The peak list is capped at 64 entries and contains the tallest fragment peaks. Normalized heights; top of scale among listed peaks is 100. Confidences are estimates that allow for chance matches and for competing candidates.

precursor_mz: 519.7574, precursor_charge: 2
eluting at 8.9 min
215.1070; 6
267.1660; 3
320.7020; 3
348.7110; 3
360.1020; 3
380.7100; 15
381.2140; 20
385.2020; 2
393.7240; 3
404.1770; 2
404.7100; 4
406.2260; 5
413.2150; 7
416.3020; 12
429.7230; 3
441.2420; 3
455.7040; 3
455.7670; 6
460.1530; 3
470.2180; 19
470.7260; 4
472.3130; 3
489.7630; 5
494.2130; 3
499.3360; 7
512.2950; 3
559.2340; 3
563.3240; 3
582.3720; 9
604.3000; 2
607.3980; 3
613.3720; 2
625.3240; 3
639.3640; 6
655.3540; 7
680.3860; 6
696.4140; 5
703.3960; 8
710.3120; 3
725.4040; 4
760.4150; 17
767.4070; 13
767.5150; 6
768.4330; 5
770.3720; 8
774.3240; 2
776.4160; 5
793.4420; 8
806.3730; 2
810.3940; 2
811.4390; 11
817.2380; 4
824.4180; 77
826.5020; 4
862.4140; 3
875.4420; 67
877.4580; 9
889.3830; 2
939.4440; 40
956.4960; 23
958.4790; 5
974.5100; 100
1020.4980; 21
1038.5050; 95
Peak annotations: b(2) at 215.1070, y(3) at 416.3020, y(8)++ at 470.2180, y(4)-CH4SO at 499.3360, y(4) at 563.3240, y(6)-CH4SO at 703.3960, y(7)-CH4SO at 760.4150, y(6) at 767.4070, y(7) at 824.4180, y(8)-CH4SO at 875.4420, y(8) at 939.4440
First choice: VDGGM(ox)M(ox)LKR, probability 95%
Modifications: oxidation on M5 and oxidation on M6
Elemental formula: C41H75N13O14S2
Monoisotopic mass: 1037.4998 Da
Protein match: Large ribosomal subunit protein uL22 (rplV, A5FMZ5)
Protein positions: 96-104
Measured neutral mass: 1037.500 Da

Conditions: Sample species: Flavobacterium johnsoniae. Proteins were digested with trypsin. Instrument: timsTOF Pro.